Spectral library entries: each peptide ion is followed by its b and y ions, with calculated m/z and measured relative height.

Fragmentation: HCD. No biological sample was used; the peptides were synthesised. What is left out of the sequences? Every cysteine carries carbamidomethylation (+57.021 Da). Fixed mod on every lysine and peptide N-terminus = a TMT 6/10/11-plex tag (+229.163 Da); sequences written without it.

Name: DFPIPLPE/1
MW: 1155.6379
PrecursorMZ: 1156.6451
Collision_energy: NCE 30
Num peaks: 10
245.113 14 y2+
345.197 9 b1+
455.250 8 y4+
492.266 24 b2+
589.318 17 b3+
665.387 5 y6+
702.402 100 b4+
799.455 6 b5+
812.455 4 y7+
912.539 46 b6+

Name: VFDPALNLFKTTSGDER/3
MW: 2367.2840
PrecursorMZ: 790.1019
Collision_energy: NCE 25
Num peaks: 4
304.162 100 y2+
591.334 50 b3+
889.486 75 y14++
1033.072 75 b15++

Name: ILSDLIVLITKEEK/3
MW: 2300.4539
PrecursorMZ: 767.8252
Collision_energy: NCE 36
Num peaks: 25
343.254 100 b1+
376.276 67 y1+
456.338 25 b2+
505.318 17 y2+
546.837 17 y5++
603.379 25 y6++
634.361 17 y3+
658.397 42 b4+
659.921 17 y7++
709.455 8 y8++
771.481 33 b5+
822.539 25 y10++
834.557 8 b11++
880.053 8 y11++
884.565 33 b6+
923.569 17 y12++
963.600 17 b13++
980.111 25 y13++
983.634 33 b7+
991.619 17 y4+
1092.667 25 y5+
1096.718 17 b8+
1205.751 25 y6+
1318.835 17 y7+
1417.903 8 y8+

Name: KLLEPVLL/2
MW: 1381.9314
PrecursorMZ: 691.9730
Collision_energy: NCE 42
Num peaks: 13
132.102 2 y1+
245.186 8 y2+
441.307 2 y4+
471.823 73 b4++
520.349 100 b5++
569.884 23 b6++
587.428 15 b1+
626.426 2 b7++
700.512 11 b2+
813.596 9 b3+
942.639 12 b4+
1039.692 2 b5+
1138.760 2 b6+

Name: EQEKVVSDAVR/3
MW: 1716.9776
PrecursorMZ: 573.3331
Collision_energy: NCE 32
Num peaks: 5
175.119 40 y1+
345.224 60 y3+
687.387 100 b8++
722.906 40 b9++
772.440 20 b10++

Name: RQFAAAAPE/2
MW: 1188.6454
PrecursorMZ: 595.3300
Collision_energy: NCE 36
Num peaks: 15
148.060 2 y1+
245.113 100 y2+
316.150 6 y3+
366.721 5 b4++
386.271 4 b1+
402.240 19 b5++
437.758 43 b6++
473.277 28 b7++
514.330 1 b2+
521.803 3 b8++
661.398 1 b3+
732.435 3 b4+
803.473 9 b5+
874.510 21 b6+
945.547 26 b7+

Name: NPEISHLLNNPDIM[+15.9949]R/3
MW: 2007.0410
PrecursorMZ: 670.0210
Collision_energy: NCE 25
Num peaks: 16
435.238 20 y3+
454.245 100 b6++
510.787 100 b7++
567.329 50 b8++
619.819 10 y10++
624.351 30 b9++
647.318 30 y5+
681.372 50 b10++
683.393 10 b4+
761.361 20 y6+
770.425 30 b5+
787.412 20 b12++
875.404 40 y7+
907.484 10 b6+
988.488 40 y8+
1101.572 10 y9+